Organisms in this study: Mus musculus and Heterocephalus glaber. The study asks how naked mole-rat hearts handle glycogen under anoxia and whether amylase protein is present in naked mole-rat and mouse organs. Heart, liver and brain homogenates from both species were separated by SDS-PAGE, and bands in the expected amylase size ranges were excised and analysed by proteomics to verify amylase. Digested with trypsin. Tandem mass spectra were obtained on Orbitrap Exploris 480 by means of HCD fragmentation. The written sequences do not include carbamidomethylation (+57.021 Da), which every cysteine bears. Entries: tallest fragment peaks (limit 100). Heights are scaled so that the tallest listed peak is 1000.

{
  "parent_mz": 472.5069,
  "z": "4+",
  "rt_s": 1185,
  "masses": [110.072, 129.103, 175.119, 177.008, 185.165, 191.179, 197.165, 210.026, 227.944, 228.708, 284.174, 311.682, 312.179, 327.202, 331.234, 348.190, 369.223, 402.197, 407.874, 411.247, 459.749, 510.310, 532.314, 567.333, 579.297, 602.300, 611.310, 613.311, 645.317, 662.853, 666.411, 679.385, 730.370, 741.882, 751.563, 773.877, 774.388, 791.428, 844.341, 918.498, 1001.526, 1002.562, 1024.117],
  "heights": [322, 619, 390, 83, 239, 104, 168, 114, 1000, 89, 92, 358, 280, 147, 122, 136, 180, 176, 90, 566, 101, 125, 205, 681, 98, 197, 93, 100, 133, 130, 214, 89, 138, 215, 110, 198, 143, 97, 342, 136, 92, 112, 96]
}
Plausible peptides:
1. KLVSAVSHM(ox)HDVGVVHR: high
Mods: oxidation on M9; Calculated monoisotopic mass: 1885.9945 Da; Error: +2.1 ppm; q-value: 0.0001; Observed mass: 1885.998 Da
Annotation: 110.072 imm. H, 175.119 y1, 284.174 y5++, 312.179 y2, 407.874 b11+++, 411.247 y3, 459.749 y8++, 510.310 y4, 567.333 y5, 602.300 b11-H2O++, 611.310 b11++, 613.311 y11-CH4SO++, 645.317 y11++, 666.411 y6, 730.370 y13++, 741.882 y14-CH4SO++, 773.877 y14++, 918.498 y8, 1001.526 y9-CH4SO